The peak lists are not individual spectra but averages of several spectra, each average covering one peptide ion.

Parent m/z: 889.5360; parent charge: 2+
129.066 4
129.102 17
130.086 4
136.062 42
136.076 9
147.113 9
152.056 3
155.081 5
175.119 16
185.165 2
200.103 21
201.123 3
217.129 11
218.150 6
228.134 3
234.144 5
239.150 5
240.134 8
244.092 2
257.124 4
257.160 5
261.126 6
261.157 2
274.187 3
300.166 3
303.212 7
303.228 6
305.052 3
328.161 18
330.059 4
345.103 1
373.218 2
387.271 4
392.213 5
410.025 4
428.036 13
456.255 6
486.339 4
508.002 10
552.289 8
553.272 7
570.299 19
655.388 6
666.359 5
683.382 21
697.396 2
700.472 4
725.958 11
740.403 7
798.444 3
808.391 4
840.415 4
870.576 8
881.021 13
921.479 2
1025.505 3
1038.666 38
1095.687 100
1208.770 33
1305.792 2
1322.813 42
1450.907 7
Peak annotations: 129.066 b2, 155.081 int GP, 175.119 y1, 200.103 b3, 228.134 int NI, 257.124 int GAQ, 257.160 y2-17, 274.187 y2, 300.166 a4, 328.161 b4, 387.271 y3, 456.255 b5, 486.339 y4, 552.289 b6-18, 553.272 b6-17, 570.299 b6, 655.388 a7, 666.359 b7-17, 683.382 b7, 700.472 y6, 725.958 y14(2+), 740.403 b8, 870.576 y8, 881.021 parent-17(2+), 1038.666 y10, 1095.687 y11, 1208.770 y12, 1305.792 y13-17, 1322.813 y13, 1450.907 y14
Peptide call: AGAQKNIGPAGLTIVIVR
Assignment confidence: confident, 99%
PTMs: none
Molecular formula: C79H140N24O22
Calculated monoisotopic mass: 1777.0574 Da
Explained intensity: 67%
Bonds covered: 13 of 17
Protein match: Phosphoserine aminotransferase (serC, P23721)
Position in protein: 194-211
Residues the ladder does not order: A1-G2, P9-A10, G11-L12, T13-I14

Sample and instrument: Taxonomy: Escherichia coli. Precursors were fragmented using HCD.